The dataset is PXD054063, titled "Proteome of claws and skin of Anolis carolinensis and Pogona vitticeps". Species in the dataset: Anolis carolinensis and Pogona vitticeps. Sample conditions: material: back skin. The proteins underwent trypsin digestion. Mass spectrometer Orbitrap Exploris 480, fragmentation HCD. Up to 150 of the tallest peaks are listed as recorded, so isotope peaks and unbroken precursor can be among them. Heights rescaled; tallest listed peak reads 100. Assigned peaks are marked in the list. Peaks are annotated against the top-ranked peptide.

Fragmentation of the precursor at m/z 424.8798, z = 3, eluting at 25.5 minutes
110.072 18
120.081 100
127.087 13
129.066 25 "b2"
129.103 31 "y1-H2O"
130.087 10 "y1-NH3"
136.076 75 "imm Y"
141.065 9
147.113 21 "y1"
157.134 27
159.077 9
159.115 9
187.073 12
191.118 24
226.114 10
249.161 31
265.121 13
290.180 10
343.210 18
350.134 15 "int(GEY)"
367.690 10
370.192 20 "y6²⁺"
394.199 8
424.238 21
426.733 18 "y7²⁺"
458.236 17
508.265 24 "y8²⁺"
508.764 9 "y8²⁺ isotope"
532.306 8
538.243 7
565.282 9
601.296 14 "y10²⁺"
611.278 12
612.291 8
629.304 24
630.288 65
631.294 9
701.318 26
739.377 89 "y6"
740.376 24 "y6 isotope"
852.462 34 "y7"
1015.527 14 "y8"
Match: AGEYIYERGSK [confident]
Formula: C56H85N15O19
Calculated monoisotopic mass: 1271.6146 Da
Precursor error: +2.3 ppm
Share of listed intensity explained: 45%
Bond coverage: 6 of 10
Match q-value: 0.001
Neutral mass: 1271.618 Da